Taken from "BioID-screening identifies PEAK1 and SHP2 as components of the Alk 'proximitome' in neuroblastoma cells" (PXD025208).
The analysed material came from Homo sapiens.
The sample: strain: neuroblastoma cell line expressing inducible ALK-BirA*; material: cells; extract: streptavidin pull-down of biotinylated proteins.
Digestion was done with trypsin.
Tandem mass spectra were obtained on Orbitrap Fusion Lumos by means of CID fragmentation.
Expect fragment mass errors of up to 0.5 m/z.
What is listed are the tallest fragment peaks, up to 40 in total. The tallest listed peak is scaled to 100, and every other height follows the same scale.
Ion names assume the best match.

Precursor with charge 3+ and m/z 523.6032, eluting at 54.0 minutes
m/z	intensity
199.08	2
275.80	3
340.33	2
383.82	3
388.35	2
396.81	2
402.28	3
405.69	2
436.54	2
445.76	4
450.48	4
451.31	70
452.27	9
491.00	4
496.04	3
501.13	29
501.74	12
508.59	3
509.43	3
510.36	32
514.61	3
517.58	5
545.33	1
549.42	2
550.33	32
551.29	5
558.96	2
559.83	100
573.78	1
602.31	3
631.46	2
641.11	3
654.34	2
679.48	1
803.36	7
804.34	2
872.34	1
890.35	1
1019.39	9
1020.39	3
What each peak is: 451.31 (y1 +K(+304.21)), 550.33 (y2 +V), 275.80 (y2++), 340.33 (y3++ +E), 383.82 (y4++ +S), 654.34 (b3 +(+304.21)-DAY), 803.36 (b4 +C(+45.99)), 402.28 (b4++), 890.35 (b5 +S), 445.76 (b5++), 1019.39 (b6 +E), 510.36 (b6++), 559.83 (b7++ +V), 501.13 (b6-H2O++), 517.58 (precursor-H2O+++), 452.27 (y1 iso1), 551.29 (y2 iso1), 804.34 (b4 iso1), 1020.39 (b6 iso1)
Rank 1: (+304.21)-DAYC(+45.99)SEVK(+304.21)
Match confidence: firm, 99%
Modifications: a TMTpro tag on the N-terminus, methylthio (MMTS) blocking on C4 and a TMTpro tag on K8
Formula: C55[13C]14H111N11[15N]4O21S2
Monoisotopic mass: 1567.7871 Da
Mass error: +0.4 ppm
Matched intensity: 84%
Protein match: Microtubule-associated protein 1B (MAP1B, P46821)
Position in protein: 1225-1232
Species: Homo sapiens
Neutral mass: 1567.788 Da